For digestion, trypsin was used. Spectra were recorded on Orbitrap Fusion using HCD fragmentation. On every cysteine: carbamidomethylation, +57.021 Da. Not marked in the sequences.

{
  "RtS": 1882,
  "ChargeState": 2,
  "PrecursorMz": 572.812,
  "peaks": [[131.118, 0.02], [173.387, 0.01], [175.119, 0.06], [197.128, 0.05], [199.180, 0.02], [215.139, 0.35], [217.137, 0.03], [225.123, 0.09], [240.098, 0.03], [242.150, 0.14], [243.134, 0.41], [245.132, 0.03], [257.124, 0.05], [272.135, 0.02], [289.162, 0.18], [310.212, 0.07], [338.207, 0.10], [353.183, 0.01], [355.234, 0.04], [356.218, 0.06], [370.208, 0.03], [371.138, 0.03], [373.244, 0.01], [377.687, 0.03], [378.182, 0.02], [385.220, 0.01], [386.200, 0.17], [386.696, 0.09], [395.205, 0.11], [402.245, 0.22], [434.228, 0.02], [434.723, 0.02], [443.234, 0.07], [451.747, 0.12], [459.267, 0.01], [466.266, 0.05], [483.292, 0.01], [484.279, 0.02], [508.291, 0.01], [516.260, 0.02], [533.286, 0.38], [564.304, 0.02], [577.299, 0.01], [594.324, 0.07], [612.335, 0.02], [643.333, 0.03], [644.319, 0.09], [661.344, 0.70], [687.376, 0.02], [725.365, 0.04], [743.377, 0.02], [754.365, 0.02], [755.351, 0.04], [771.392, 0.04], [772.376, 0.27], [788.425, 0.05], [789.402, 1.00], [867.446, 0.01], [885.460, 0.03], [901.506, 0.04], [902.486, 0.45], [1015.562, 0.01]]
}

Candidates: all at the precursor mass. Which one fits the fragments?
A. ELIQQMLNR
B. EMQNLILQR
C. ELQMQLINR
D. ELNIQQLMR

The answer is A, ELIQQMLNR. Looking at matched b and y ions, we get 16 for A, 3 for B, 9 for C and 6 for D.

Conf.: 99%
Annotated peaks: [(175.119, "y1"), (215.139, "a2"), (217.137, "internal ML-CO"), (225.123, "b2-H2O"), (242.150, "internal IQ"), (243.134, "b2"), (245.132, "internal ML"), (257.124, "internal QQ"), (272.135, "y2-NH3"), (289.162, "y2"), (338.207, "b3-H2O"), (355.234, "internal LIQ"), (356.218, "b3"), (370.208, "internal IQQ"), (385.220, "y3-NH3"), (386.696, "y6-NH3++"), (395.205, "y6++"), (402.245, "y3"), (443.234, "y7-NH3++"), (451.747, "y7++"), (466.266, "b4-H2O"), (483.292, "internal LIQQ"), (484.279, "b4"), (508.291, "y8++"), (516.260, "y4-NH3"), (533.286, "y4"), (594.324, "b5-H2O"), (612.335, "b5"), (644.319, "y5-NH3"), (661.344, "y5"), (725.365, "b6-H2O"), (743.377, "b6"), (772.376, "y6-NH3"), (789.402, "y6"), (885.460, "y7-NH3"), (902.486, "y7"), (1015.562, "y8")]